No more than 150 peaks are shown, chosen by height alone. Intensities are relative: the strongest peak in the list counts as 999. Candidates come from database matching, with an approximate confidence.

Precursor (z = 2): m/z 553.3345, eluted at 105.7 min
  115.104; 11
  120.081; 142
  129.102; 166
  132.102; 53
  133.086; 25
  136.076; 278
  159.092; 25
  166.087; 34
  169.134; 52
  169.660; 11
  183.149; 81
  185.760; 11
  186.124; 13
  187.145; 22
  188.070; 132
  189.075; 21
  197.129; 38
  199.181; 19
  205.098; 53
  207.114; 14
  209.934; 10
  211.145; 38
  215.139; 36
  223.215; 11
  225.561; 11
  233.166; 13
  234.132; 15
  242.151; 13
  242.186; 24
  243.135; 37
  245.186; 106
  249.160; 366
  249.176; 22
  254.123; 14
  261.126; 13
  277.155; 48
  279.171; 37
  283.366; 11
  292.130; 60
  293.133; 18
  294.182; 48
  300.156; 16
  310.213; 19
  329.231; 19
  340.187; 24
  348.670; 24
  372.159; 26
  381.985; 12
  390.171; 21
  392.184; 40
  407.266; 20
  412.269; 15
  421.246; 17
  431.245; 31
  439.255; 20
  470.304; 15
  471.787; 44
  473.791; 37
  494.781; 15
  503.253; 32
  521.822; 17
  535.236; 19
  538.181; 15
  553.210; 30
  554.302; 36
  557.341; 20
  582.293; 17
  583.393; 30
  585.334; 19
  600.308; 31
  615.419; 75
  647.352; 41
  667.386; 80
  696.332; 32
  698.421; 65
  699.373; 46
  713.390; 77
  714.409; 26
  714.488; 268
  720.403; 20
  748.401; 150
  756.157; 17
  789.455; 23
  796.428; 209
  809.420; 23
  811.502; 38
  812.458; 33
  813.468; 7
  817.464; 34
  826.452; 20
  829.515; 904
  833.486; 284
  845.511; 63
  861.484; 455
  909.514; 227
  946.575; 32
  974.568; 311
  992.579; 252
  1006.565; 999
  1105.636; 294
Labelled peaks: y_1 +L 132.10, y_2 +L 245.19, y_5 +RTI 615.42, y_6 +V 714.49, y_7 +D 829.52, y_8 +Y 992.58, b_2 +LY 277.16, b_3 +D 392.18, b_5 +VR 647.35, b_6 +T 748.40, b_7 +I 861.48, b_7++ 431.25, b_8 +L 974.57, y_7-H2O 811.50, a_2 249.16, a_6 720.40, a_7 833.49, a_8 946.58, internal TI-CO 187.15, internal TI 215.14, Imm-Y 136.08
Possible sequences:
* LYDVRTILL, 99%
Monoisotopic mass: 1104.6543 Da
Mass error: +0.1 ppm
Matched intensity: 48%
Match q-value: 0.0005
Neutral mass: 1104.654 Da
Order not shown by the fragments: none
Likely also present: VPLEIM(ox)IKF, charge 2, m/z 553.32; its peaks: y_1 166.09, b_2 197.13, y_2 294.18, b_3 310.21, y_3 407.27, b_4 439.26, y_4 554.30, y_5 667.39, b_6 699.37, y_6 796.43, b_7 812.46, y_7 909.51, y_8 1006.57

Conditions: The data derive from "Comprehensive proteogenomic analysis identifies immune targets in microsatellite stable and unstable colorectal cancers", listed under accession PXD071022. The sample is from Homo sapiens. Sample details: material: primary tumor tissue (sigmoid colon); clinical group: colon adenocarcinoma; extract: HLA class I peptides (W6/32 immunoprecipitation). There was no protease digestion in this experiment. Acquisition was done on Orbitrap Ascend.